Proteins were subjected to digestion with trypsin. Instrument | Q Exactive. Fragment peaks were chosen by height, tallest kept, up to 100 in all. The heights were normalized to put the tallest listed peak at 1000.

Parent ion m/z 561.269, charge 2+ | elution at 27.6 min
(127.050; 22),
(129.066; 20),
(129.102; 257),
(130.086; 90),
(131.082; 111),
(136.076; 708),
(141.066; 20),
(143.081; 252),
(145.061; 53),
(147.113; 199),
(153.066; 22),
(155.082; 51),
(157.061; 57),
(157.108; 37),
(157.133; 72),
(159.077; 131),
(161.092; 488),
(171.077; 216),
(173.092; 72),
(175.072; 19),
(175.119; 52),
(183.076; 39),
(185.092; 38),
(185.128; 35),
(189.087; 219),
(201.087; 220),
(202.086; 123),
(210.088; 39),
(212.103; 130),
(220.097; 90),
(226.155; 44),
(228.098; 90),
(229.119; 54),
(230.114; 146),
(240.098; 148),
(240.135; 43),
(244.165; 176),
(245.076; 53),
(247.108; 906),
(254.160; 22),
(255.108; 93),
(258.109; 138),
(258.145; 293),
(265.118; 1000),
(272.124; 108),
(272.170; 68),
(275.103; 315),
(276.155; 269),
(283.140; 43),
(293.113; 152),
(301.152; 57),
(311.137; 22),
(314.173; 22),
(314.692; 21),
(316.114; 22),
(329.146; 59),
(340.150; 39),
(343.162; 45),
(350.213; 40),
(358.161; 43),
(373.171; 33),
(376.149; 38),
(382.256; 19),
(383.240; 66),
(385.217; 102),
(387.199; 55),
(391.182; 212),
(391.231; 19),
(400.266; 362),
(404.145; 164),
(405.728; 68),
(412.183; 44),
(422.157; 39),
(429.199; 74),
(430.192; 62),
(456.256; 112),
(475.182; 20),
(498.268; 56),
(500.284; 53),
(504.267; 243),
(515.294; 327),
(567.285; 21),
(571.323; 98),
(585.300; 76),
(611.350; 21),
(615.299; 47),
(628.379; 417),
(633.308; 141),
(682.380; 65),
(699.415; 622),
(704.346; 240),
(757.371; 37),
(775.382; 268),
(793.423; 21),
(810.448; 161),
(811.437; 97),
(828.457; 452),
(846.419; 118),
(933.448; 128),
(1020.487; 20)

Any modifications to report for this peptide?
No, none to report.

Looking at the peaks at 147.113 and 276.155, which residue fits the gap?
The residue mass of glutamate (E) is 129.043, which matches the gap of 129.042.

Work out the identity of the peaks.
161.09: a2
258.15: y2-H2O
276.16: y2
775.38: y7
129.10: y1-H2O
504.27: y4
704.35: y6
189.09: b2
171.08: b2-H2O
391.18: y3
147.11: y1
230.11: internal SAA
633.31: y5
258.11: b3-H2O
212.10: internal SAA-H2O
933.45: y9
846.42: y8
272.12: internal AAE
130.09: y1-NH3
429.20: internal AELD
329.15: b4-H2O
301.15: internal SAAA
615.30: y5-H2O
343.16: internal AAAE
358.16: internal ELD
340.15: internal ELD-H2O
757.37: y7-H2O
373.17: y3-H2O
314.17: internal AEL
1020.49: y10

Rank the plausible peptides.
TSSAAAELDEK (almost certain)
Another precursor seems to contribute: EYEALDRPK (2+), giving y2 244.17, b2 293.11, y3 400.27, b3 422.16, y4 515.29, y5 628.38, y6 699.42, y7 828.46